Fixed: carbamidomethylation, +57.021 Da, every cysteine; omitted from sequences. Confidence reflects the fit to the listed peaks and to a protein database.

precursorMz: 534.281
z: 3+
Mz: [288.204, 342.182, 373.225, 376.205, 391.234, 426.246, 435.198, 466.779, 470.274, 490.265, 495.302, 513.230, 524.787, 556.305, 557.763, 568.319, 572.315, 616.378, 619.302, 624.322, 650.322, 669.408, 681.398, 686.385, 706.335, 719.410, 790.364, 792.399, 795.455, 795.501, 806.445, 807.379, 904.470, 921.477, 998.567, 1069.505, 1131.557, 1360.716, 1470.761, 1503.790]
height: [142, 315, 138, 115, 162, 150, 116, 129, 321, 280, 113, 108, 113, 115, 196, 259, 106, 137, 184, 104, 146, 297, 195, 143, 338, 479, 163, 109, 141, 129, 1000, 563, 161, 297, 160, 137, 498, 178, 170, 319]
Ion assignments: 490.27 [y4] | 619.30 [y5] | 706.34 [y6] | 807.38 [y7] | 1131.56 [y10] | 1503.79 [y13] | 342.18 [b3] | 470.27 [b4] | 790.36 [y7-NH3] | 557.76 [y10-NH3++] | 373.23 [internal PFK]
Peptide: PPFKPQVTSEVDTR (0.99)
Elemental formula: C71H113N19O23
Monoisotopic mass: 1599.8257 Da
Matched intensity: 37%
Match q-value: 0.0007
Precursor neutral mass: 1599.821 Da
Cleavage: one end was not made by the enzyme
Order not shown by the fragments: P2-F3, P5-V7, V11-R14

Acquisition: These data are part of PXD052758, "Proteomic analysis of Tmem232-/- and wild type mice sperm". The sample is from Mus musculus. The sample: material: sperm from caudal epididymis; time: 8 weeks old; multiplexed genotypes: Tmem232 knockout and wild type. Proteolytic enzyme: trypsin. The data come from timsTOF Pro. Note that fragments of known charge are reported as if singly charged.